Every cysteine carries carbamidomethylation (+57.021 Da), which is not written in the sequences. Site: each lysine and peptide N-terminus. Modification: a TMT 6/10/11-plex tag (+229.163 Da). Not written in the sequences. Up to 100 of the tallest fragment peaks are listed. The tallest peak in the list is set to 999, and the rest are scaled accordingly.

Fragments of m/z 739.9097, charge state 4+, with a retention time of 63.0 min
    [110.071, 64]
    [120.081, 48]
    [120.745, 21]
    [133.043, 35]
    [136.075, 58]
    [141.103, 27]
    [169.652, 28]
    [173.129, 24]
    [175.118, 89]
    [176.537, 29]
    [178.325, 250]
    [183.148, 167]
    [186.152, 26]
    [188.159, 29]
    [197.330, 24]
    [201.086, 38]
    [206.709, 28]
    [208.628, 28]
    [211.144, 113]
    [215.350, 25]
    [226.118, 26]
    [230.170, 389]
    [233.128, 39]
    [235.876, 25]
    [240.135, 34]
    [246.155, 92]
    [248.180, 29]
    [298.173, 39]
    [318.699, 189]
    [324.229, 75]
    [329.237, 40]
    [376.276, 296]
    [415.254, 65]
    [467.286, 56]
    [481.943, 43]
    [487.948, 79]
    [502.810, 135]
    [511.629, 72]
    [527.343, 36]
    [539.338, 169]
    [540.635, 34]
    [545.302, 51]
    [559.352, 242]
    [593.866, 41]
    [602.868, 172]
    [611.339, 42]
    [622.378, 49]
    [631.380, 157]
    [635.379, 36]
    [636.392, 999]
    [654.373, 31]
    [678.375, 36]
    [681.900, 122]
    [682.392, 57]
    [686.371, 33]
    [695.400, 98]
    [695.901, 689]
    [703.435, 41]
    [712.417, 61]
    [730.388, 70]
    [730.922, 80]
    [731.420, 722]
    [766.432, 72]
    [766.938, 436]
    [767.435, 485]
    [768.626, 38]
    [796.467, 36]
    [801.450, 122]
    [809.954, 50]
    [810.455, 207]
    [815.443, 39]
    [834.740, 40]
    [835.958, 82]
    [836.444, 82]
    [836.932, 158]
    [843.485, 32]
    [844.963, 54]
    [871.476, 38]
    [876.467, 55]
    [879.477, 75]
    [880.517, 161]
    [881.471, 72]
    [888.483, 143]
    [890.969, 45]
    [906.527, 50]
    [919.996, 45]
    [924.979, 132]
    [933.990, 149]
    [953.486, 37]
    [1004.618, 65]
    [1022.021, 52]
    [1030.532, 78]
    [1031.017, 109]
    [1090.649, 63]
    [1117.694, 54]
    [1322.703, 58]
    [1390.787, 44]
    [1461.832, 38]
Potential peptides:
#1 SKSTAALSGEAASCSPIIMPYK: 99%
Monoisotopic mass: 2955.6018 Da; Precursor error: +2.7 ppm; Intensity explained: 66%; Cleavages seen: 14 of 21; From protein: Ensconsin (MAP7, Q14244); Organism: Homo sapiens; Order taken from the database: S1-A6, C14-S15, P16-I17
Fragment ions: y1 (376.276) | y2 (539.338) | y3 (636.392) | y3++ (318.699) | y4 (767.435) | y5 (880.517) | y7 (1090.649) | b6 (1004.618) | b6++ (502.810) | b7 (1117.694) | b7++ (559.352) | b8++ (602.868) | b9++ (631.380) | b10 (1390.787) | b10++ (695.901) | b11 (1461.832) | b11++ (731.420) | b12++ (766.938) | b13++ (810.455) | b15++ (933.990) | b8-H2O++ (593.866) | b9-H2O++ (622.378) | b13-H2O++ (801.450) | b14-H2O++ (881.471) | b15-H2O++ (924.979) | b17-NH3++ (1030.532) | internal-PI-CO (183.148) | internal-EA (201.086) | internal-PI (211.144) | internal-PII (324.229) | Imm-C(cam) (133.043) | Imm-Y (136.075) | tag ion (230.170)

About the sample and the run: Organism(s): Homo sapiens. The sample: material: cultured cells. Peptides were generated by digestion with trypsin. Instrument: Orbitrap Fusion Lumos, HCD.